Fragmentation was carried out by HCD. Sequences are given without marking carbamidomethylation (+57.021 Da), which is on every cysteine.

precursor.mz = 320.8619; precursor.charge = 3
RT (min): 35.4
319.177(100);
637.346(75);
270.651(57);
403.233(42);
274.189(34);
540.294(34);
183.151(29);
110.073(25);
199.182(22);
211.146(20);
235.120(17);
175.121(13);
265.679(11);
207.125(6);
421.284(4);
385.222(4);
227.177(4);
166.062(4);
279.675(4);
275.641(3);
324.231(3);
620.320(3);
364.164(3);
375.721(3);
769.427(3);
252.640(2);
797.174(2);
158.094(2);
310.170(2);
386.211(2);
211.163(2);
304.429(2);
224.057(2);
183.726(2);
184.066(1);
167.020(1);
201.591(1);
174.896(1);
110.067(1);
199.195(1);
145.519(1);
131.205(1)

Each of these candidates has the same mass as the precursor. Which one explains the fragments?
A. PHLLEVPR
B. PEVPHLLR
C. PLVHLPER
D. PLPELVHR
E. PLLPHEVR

E = PLLPHEVR.

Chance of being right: 99%
Labelled peaks: y1 (175.121), y2 (274.189), y3 (403.233), y4 (540.294), y4++ (270.651), y5 (637.346), y5++ (319.177), y6++ (375.721), b2 (211.146), b3 (324.231), b4 (421.284), b5++ (279.675), y1-NH3 (158.094), y3-H2O (385.222), y3-NH3 (386.211), y5-NH3 (620.320), y5-H2O++ (310.170), a2 (183.151), int LL-CO (199.182), int PH-CO (207.125), int LL (227.177), int PH (235.120), int PHE (364.164), immonium H (110.073)